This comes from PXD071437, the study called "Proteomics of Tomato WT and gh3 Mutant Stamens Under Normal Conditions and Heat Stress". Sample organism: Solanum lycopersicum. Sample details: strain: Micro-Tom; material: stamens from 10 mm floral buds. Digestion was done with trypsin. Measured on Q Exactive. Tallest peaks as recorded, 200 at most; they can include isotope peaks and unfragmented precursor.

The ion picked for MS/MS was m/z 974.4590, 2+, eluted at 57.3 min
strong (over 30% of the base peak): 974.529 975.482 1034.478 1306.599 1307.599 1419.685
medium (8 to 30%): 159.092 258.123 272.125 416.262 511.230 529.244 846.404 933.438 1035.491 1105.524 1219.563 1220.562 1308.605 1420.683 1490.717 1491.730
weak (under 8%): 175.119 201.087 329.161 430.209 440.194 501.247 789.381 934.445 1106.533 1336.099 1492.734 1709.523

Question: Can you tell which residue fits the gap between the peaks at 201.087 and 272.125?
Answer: They sit 71.038 apart, and that matches alanine (A) (residue mass 71.037).

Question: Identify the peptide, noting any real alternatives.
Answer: EAAWAISNATSGGSNDQIR [very high]

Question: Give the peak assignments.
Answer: 1306.60 -> y13 | 1307.60 -> y13 iso1 | 1034.48 -> y10 | 1419.69 -> y14 | 933.44 -> y9 | 1219.56 -> y12 | 1420.68 -> y14 iso1 | 529.24 -> b5 | 272.13 -> b3 | 1105.52 -> y11 | 1490.72 -> y15 | 159.09 -> imm. W | 1308.61 -> y13 iso2 | 511.23 -> b5-H2O | 1220.56 -> y12 iso1 | 1491.73 -> y15 iso1 | 846.40 -> y8 | 416.26 -> y3 | 258.12 -> int(AW) | 934.45 -> y9 iso1 | 440.19 -> b4-H2O | 789.38 -> y7 | 175.12 -> y1 | 501.25 -> a5 | 201.09 -> b2 | 329.16 -> int(AAW) | 1492.73 -> y15 iso2 | 1106.53 -> y11 iso1

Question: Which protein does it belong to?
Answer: Importin subunit alpha (LOC101253727, A0A3Q7EP54), residues 391 to 409.